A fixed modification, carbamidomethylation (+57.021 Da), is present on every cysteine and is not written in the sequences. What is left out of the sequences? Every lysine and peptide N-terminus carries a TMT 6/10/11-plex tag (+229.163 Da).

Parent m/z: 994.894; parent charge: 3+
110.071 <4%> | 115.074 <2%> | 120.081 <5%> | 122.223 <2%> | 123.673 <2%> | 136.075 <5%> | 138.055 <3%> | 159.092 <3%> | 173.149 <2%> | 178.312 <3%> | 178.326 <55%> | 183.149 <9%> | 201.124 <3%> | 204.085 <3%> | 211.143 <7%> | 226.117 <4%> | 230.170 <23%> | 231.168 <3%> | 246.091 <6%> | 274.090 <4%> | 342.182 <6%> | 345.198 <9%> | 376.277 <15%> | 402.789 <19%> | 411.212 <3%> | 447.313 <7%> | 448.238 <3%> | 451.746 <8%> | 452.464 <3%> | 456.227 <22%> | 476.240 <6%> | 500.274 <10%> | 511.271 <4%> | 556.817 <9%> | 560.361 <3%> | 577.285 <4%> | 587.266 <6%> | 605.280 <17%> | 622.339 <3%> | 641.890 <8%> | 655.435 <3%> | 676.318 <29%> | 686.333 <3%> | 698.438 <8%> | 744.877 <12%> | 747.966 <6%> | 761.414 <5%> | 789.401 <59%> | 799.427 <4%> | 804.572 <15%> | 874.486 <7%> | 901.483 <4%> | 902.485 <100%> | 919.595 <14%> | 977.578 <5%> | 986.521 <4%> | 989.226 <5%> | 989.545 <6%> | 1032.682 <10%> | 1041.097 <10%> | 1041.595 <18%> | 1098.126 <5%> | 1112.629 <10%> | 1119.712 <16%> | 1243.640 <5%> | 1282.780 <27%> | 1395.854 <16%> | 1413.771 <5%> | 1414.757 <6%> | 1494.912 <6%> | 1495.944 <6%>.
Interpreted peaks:
902.485,b6
789.401,b5
676.318,b4
1282.780,y7
230.170,intact tag
456.227,int(PLMN)
402.789,y3 2+
1041.595,y14 2+ M+1
605.280,b3
1395.854,y8
1119.712,y6
376.277,y1
804.572,y3
919.595,y4
1112.629,b8
1041.097,y14 2+
1032.682,y5
183.149,int(LP-CO)
345.198,b1
698.438,y8 2+
641.890,y7 2+
874.486,a6
211.143,int(LP)
447.313,y2
246.091,int(MN)
1494.912,y9
342.182,int(PLM)
747.966,y9 2+
476.240,b2
587.266,b3-H2O
989.226,precursor-NH3 3+
136.075,Y immonium
577.285,a3
686.333,int(PLMNMV)
560.361,y6 2+
448.238,a2
201.124,int(SI)
Putative IDs:
- DMEALLPLMNMVIYSIDKAK, secure
Share of listed intensity explained: 72% | Bond coverage: 16 of 19 | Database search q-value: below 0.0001 | Order taken from the database: P7-L8, M9-M11

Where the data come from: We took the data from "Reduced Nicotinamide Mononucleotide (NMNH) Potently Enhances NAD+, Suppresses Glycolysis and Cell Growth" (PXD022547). Species sampled: Homo sapiens. Experimental condition: material: cultured cells. Protein cleavage by trypsin. Spectra were acquired by HCD fragmentation; the instrument was Orbitrap Fusion Lumos.